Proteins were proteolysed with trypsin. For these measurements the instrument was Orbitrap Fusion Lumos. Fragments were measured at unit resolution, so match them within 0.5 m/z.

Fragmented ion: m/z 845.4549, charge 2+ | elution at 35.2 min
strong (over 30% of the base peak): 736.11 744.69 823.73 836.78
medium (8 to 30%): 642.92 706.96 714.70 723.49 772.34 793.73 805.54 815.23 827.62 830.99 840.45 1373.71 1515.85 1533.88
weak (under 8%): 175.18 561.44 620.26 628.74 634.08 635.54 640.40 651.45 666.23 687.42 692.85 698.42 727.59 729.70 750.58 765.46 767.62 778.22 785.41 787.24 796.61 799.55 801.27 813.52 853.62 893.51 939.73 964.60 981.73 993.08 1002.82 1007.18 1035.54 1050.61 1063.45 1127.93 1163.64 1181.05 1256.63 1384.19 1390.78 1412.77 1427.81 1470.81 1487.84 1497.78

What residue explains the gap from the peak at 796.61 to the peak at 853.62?
The gap is 57.01, which matches glycine (G), residue mass 57.02.

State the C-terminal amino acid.
Arginine, R.

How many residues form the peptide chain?
Peptide length = 16 residues.

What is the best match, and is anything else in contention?
TTPPLQAKGRGSSFSR [secure]

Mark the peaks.
640.40 → y6+
796.61 → y7+
853.62 → y8+
981.73 → y9+
1390.78 → y13+
744.69 → y14++
1050.61 → b10+
1515.85 → b15+
964.60 → y9-NH3+
1035.54 → y10-NH3+
1163.64 → y11-NH3+
1373.71 → y13-NH3+
1470.81 → y14-NH3+
620.26 → b6-H2O+
1497.78 → b15-H2O+
836.78 → parent-H2O++